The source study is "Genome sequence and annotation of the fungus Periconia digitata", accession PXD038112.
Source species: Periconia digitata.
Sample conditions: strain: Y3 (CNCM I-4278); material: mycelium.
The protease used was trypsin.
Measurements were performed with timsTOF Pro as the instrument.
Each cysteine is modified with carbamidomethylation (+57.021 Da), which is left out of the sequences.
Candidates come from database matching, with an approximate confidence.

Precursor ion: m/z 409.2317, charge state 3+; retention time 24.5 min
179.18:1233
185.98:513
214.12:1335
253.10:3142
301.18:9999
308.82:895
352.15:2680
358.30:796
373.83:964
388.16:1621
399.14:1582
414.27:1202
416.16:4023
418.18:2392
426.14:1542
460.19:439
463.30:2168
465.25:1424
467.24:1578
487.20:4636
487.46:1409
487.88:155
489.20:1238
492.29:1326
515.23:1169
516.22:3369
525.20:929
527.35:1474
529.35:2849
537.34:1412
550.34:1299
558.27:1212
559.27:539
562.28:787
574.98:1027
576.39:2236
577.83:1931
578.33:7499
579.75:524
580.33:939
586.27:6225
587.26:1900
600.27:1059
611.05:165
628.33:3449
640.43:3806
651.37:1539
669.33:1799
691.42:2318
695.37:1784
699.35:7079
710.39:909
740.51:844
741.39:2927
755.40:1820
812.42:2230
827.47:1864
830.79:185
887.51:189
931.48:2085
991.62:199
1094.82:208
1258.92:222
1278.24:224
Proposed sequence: AYDHVILLPGK
Conf.: 0.99
Modified residues: none | Monoisotopic mass: 1224.6867 Da | Share of listed intensity explained: 33% | Backbone bonds with an ion: 6 of 10 | Protein: Dolichyl-diphosphooligosaccharide--protein glycosyltransferase subunit WBP1 (PDIGIT_LOCUS14277, A0A9W4URN5) | Taxon: Periconia digitata
Peak labels: 301.18 [y3], 414.27 [y4], 463.30 [internal HVIL], 487.20 [b4], 527.35 [y5], 577.83 [y10++], 586.27 [b5], 640.43 [y6], 699.35 [b6], 812.42 [b7]